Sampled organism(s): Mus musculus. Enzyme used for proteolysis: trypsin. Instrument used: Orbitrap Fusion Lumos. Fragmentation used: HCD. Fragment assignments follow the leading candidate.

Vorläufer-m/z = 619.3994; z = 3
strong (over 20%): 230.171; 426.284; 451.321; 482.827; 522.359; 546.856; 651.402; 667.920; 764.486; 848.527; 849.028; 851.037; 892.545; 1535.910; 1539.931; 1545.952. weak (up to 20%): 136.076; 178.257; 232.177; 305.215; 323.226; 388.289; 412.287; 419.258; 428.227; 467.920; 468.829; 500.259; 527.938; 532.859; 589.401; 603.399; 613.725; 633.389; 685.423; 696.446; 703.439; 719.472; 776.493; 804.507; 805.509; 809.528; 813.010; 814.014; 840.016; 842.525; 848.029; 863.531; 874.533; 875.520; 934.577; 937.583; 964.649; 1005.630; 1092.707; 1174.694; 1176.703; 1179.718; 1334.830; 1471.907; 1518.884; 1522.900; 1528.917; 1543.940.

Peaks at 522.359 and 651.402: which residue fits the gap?
It works out to 129.043, which fits glutamate (E) (residue mass 129.043).

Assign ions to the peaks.
451.321,y1 +K[TMTpro]
522.359,y2 +A
651.402,y3 +E
764.486,y4 +L
892.545,y5 +Q
1005.630,y6 +I
719.472,y7 2+ +K[TMTpro]
419.258,b1 +[TMTpro]-N
426.284,b2 2+ +K[TMTpro]
964.649,b3 +I
482.827,b3 2+
1092.707,b4 +Q
546.856,b4 2+
603.399,b5 2+ +L
1334.830,b6 +E
667.920,b6 2+
703.439,b7 2+ +A
633.389,y3-H2O
874.533,y5-H2O
875.520,y5-NH3
613.725,precursor-NH3 3+
305.215,tag ion

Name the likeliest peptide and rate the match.
[TMTpro]-NK[TMTpro]IQLEAK[TMTpro] [confident]

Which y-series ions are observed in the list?
y1, y2, y3, y4, y5, y6 and y7.

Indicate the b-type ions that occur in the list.
b1, b2, b3, b4, b5, b6 and b7.

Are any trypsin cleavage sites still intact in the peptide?
Missed after K2; count 1.